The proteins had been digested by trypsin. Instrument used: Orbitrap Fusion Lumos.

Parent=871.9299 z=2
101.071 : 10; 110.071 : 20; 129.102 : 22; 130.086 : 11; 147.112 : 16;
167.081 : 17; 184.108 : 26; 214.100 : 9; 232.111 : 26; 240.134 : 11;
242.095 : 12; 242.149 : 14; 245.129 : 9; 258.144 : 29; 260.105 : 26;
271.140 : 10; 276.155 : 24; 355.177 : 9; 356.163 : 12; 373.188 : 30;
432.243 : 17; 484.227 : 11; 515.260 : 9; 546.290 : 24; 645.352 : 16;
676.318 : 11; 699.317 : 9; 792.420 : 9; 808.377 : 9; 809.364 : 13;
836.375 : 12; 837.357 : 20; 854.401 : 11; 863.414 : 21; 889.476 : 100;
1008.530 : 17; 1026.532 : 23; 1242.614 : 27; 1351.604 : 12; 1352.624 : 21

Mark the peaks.
y1 +K: 147.11
y2 +E: 276.16
y4 +GV: 432.24
y5 +N: 546.29
y6 +V: 645.35
y7 +F: 792.42
y8 +P: 889.48
y9 +H: 1026.53
y11 +SE: 1242.61
b2 +QM: 260.11
b3 +L: 373.19
y1-H2O: 129.10
y1-NH3: 130.09
y2-H2O: 258.14
y9-H2O: 1008.53
b2-H2O: 242.10
b3-H2O: 355.18
b3-NH3: 356.16
b4-NH3: 484.23
b6-H2O: 699.32
b7-H2O: 836.38
b7-NH3: 837.36
b12-NH3: 1351.60
a1: 101.07
a2: 232.11
parent-NH3^2: 863.41
internal LQ: 242.15
internal ML: 245.13
internal VNG: 271.14
internal PFVNG: 515.26
imm(H): 110.07

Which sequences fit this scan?
QMLQSEHPFVNGVEK, confident